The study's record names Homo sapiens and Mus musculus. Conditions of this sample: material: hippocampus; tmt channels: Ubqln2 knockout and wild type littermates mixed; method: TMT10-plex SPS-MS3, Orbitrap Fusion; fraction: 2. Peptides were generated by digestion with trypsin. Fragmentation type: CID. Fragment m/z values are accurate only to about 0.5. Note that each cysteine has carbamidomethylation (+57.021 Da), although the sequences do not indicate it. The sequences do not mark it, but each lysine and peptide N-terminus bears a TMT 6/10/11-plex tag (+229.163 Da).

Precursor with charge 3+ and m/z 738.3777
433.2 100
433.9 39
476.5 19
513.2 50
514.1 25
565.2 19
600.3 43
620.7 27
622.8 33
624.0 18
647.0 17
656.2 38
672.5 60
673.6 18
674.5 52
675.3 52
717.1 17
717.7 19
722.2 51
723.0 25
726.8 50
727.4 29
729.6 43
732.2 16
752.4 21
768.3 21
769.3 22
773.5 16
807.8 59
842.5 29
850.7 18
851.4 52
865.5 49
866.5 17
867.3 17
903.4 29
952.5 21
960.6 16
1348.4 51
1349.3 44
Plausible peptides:
1) NSAGGTSVGWDSPPASPLQR - 0.90
Calculated monoisotopic mass: 2212.1075 Da; Backbone bonds with an ion: 7 of 19; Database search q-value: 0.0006; Source protein: Alpha-1-syntrophin (Snta1, Q61234); Residues whose order the peaks leave open: N1-V8, W10-D11, P14-A15, P17-R20
Identified fragments: y4 at 513.2, y5 at 600.3, y7 at 768.3, y8 at 865.5, y8++ at 433.2, y9 at 952.5, y12++ at 656.2, b8 at 903.4, b9 at 960.6, b12++ at 674.5, b15++ at 807.8, b16++ at 850.7, y12-H2O++ at 647.0, b10-H2O++ or b10-NH3++ at 565.2, y8 M+1 at 866.5